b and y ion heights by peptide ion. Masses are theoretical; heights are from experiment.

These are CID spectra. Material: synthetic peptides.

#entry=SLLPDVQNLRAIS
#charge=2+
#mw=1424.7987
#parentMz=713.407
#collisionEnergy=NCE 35
201.123 | 1 [b2]
219.134 | 1 [y2]
290.171 | 1 [y3]
314.207 | 6 [b3]
411.260 | 1 [b4]
446.272 | 6 [y4]
450.767 | 1 [y8^2+]
508.280 | 1 [y9^2+]
526.287 | 1 [b5]
556.807 | 100 [y10^2+]
559.356 | 2 [y5]
568.825 | 1 [b10^2+]
604.343 | 49 [b11^2+]
613.349 | 36 [y11^2+]
625.356 | 4 [b6]
660.885 | 73 [b12^2+]
669.891 | 1 [y12^2+]
673.399 | 4 [y6]
753.414 | 1 [b7]
801.458 | 7 [y7]
867.457 | 1 [b8]
900.526 | 3 [y8]
980.541 | 4 [b9]
1015.553 | 1 [y9]
1112.606 | 37 [y10]
1136.642 | 4 [b10]
1207.679 | 5 [b11]
1225.690 | 2 [y11]
1320.763 | 1 [b12]

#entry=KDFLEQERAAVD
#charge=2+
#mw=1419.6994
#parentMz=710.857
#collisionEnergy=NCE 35
233.113 | 3 [y2]
244.129 | 5 [b2]
304.150 | 1 [y3]
375.187 | 1 [y4]
381.195 | 1 [b6^2+]
391.198 | 4 [b3]
445.716 | 1 [b7^2+]
459.220 | 1 [y8^2+]
504.282 | 5 [b4]
523.767 | 4 [b8^2+]
531.289 | 12 [y5]
559.285 | 9 [b9^2+]
589.296 | 1 [y10^2+]
594.804 | 56 [b10^2+]
633.324 | 9 [b5]
644.338 | 100 [b11^2+]
646.810 | 1 [y11^2+]
660.331 | 10 [y6]
761.383 | 3 [b6]
788.390 | 18 [y7]
890.425 | 6 [b7]
917.432 | 27 [y8]
1030.516 | 13 [y9]
1046.526 | 5 [b8]
1117.564 | 2 [b9]
1177.585 | 21 [y10]
1188.601 | 5 [b10]
1287.669 | 1 [b11]
1292.612 | 24 [y11]

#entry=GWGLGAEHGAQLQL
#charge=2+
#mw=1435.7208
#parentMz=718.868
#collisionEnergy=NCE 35
244.108 | 2 [b2]
260.160 | 4 [y2]
301.130 | 2 [b3]
373.245 | 5 [y3]
414.214 | 2 [b4]
433.201 | 1 [b9^2+]
448.235 | 1 [y8^2+]
471.235 | 2 [b5]
483.754 | 3 [y9^2+]
501.303 | 5 [y4]
512.265 | 2 [y10^2+]
532.749 | 4 [b11^2+]
542.272 | 3 [b6]
572.340 | 4 [y5]
589.291 | 12 [b12^2+]
629.362 | 2 [y6]
653.320 | 100 [b13^2+]
671.315 | 3 [b7]
690.357 | 7 [y13^2+]
766.421 | 4 [y7]
808.374 | 4 [b8]
865.395 | 1 [b9]
895.463 | 8 [y8]
936.432 | 13 [b10]
966.500 | 3 [y9]
1023.522 | 10 [y10]
1064.491 | 23 [b11]
1136.606 | 1 [y11]
1177.575 | 34 [b12]
1193.627 | 4 [y12]
1305.633 | 1 [b13]